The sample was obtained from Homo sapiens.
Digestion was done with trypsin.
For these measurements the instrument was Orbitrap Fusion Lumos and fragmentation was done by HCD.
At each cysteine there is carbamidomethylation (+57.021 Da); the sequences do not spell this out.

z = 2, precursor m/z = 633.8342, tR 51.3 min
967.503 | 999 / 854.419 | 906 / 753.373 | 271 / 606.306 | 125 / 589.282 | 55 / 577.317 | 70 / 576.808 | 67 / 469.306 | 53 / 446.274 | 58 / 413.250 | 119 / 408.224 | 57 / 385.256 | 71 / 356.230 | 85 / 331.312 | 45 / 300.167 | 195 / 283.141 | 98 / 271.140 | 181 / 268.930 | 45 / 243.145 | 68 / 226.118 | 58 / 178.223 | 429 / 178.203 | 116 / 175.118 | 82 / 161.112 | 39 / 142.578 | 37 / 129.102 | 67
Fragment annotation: 175.118: y1, 446.274: y4, 606.306: y5, 753.373: y6, 854.419: y7, 967.503: y8, 300.167: b2, 413.250: b3, 589.282: y5-NH3, 283.141: b2-NH3, 385.256: a3, 356.230: internal-K[+114.0429]I
Proposed sequence: GK[+114.0429]ITFCTGIR
Confidence: high, 99%
Mods: a diglycine remnant of ubiquitin on K2
Elemental formula: C54H91N17O16S
Calculated mass: 1265.6550 Da
Intensity explained: 70%
Source protein: 26S proteasome non-ATPase regulatory subunit 4 (PSMD4, P55036)
Residues: 82-91
Observed mass: 1265.654 Da